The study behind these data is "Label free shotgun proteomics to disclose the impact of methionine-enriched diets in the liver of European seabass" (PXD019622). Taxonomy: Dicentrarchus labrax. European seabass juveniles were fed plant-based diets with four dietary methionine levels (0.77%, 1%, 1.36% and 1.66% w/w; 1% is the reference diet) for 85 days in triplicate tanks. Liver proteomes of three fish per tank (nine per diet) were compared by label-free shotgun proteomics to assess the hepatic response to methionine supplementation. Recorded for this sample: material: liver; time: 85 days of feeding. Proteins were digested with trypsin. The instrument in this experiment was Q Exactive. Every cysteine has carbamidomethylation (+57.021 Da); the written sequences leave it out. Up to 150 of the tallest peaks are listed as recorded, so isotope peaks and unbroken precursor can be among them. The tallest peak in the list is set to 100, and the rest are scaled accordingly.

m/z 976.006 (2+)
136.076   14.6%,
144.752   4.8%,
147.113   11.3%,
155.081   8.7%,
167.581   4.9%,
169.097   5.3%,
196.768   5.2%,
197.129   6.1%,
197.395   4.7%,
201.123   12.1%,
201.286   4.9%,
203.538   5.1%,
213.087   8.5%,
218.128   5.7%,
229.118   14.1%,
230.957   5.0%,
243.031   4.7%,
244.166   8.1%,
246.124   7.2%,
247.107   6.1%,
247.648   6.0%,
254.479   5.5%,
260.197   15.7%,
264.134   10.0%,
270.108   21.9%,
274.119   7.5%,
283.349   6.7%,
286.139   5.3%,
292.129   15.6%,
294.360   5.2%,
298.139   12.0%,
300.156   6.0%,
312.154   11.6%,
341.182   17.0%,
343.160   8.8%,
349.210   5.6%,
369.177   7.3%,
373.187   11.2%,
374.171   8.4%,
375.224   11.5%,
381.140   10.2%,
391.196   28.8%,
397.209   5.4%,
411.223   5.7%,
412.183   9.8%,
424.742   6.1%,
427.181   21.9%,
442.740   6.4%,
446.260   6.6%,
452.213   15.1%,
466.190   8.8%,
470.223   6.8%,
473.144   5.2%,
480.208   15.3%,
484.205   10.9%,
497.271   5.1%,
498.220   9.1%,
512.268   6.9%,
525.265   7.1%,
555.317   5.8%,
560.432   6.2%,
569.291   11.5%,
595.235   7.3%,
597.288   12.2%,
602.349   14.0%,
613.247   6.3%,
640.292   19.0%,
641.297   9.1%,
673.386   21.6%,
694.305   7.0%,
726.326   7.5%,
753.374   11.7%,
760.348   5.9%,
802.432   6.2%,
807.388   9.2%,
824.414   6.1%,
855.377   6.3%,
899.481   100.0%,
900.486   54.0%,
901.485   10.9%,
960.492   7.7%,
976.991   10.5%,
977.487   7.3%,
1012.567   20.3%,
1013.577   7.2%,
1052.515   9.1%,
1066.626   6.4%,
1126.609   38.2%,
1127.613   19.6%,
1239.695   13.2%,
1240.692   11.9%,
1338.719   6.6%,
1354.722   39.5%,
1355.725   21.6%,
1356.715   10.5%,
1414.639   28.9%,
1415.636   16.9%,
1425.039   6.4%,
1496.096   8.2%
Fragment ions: 147.113 -> y1+ +K; 260.197 -> y2+ +L; 375.224 -> y3+ +D; 602.349 -> y5+ +NI; 673.386 -> y6+ +A; 802.432 -> y7+ +E; 899.481 -> y8+ +P; 1012.567 -> y9+ +L; 1126.609 -> y10+ +N; 1239.695 -> y11+ +I; 1354.722 -> y12+ +D; 229.118 -> b2+ +VE; 286.139 -> b3+ +G; 498.220 -> b5+ +PD; 597.288 -> b6+ +V; 1052.515 -> b10+; 480.208 -> b5-H2O+; 694.305 -> b7-H2O+; 807.388 -> b8-H2O+; 201.123 -> a2+; 470.223 -> a5+; 569.291 -> a6+; 270.108 -> internal-GPD; 298.139 -> internal-PEA; 312.154 -> internal-PDV; 343.160 -> internal-DIN; 369.177 -> internal-GPDV; 411.223 -> internal-LPEA; 412.183 -> internal-PEAN; 427.181 -> internal-PDVD; 525.265 -> internal-PEANI; 640.292 -> internal-PEANID; 641.297 -> internal-PEANID iso1; 900.486 -> y8+ iso1; 901.485 -> y8+ iso2; 1013.577 -> y9+ iso1; 1127.613 -> y10+ iso1; 1240.692 -> y11+ iso1; 1355.725 -> y12+ iso1
Putative peptide: VEGPDVDINLPEANIDLK
Match probability: 0.99
Theoretical neutral mass: 1949.9946 Da
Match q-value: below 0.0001
Protein: PDZ domain-containing protein (A0A8P4KK15)
Residues: 1123-1140
Measured neutral mass: 1949.997 Da